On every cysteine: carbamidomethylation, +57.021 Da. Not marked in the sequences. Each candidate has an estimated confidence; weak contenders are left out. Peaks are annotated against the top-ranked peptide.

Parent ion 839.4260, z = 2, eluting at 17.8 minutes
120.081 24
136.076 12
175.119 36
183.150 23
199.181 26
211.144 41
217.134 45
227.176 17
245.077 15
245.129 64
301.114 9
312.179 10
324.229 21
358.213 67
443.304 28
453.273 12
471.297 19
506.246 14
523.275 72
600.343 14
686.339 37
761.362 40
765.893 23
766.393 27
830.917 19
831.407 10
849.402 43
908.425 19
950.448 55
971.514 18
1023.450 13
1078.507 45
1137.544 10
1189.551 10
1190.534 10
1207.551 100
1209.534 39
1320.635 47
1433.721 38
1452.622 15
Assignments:
120.08,F immonium
136.08,Y immonium
175.12,y1
183.15,internal PL-CO
199.18,internal LI-CO
211.14,internal PL
217.13,a2
227.18,internal LI
245.13,b2
312.18,y2
324.23,internal PLI
358.21,b3
443.30,a4
453.27,internal PLIE
471.30,b4
506.25,y4-NH3
523.28,y4
600.34,b5
686.34,y5
765.89,y12(2+)
766.39,y12(2+) isotope
830.92,precursor-NH3(2+)
849.40,y6
950.45,y7
1078.51,y8
1189.55,y9-H2O
1190.53,y9-NH3
1207.55,y9
1320.64,y10
1433.72,y11
Ranking:
1) FPLIEQTYYPNHR	0.99
Molecular formula: C79H112N20O21; Theoretical neutral mass: 1676.8311 Da; Mass error: +3.8 ppm; Bond coverage: 11 of 12; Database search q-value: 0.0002; Protein: Synapsin-2 (Syn2, Q64332); Taxon: Mus musculus; Residues whose order the peaks leave open: P10-N11

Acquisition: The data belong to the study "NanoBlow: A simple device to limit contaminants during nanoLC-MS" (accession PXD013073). The biological source of the sample is Mus musculus. Conditions of this sample: material: brain tryptic digest; dose: 500 ng peptide injected. Proteolytic enzyme: trypsin. Which instrument and fragmentation? Q Exactive and HCD.